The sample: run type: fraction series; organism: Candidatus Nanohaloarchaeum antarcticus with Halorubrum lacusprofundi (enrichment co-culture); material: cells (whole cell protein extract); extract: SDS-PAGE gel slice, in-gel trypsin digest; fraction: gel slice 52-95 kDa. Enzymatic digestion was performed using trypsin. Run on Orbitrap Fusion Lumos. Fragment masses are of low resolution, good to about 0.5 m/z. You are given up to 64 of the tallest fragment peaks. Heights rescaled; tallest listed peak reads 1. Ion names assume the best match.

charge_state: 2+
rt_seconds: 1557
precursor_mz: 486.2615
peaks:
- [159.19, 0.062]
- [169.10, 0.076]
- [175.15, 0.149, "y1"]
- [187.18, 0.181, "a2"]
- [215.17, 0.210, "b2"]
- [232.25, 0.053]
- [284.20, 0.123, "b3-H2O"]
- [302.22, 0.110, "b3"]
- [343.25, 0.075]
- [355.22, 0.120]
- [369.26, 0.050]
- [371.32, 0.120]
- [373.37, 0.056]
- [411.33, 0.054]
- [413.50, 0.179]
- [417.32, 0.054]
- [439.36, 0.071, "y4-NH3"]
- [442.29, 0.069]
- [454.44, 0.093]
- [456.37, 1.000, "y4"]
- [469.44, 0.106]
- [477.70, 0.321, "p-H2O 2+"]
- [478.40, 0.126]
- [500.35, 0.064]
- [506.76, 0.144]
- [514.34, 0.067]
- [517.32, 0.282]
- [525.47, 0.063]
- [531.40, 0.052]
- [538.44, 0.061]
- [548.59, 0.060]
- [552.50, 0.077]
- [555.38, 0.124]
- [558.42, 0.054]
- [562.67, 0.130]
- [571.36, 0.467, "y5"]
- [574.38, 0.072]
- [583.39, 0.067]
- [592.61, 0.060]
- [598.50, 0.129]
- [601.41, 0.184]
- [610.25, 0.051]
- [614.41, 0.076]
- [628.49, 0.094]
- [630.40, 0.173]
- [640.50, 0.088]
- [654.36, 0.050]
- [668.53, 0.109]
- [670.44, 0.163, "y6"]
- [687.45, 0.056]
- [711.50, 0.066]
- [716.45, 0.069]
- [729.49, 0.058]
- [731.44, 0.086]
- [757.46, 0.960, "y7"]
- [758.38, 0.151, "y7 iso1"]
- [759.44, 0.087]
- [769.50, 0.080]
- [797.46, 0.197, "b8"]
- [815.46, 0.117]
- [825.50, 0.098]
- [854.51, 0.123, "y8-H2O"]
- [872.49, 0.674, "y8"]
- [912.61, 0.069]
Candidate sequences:
  VDSVDPALR (confidence 99%)
Precursor error: +0.1 ppm | Share of listed intensity explained: 53% | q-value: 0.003 | Stretches of unproven order: P6-L8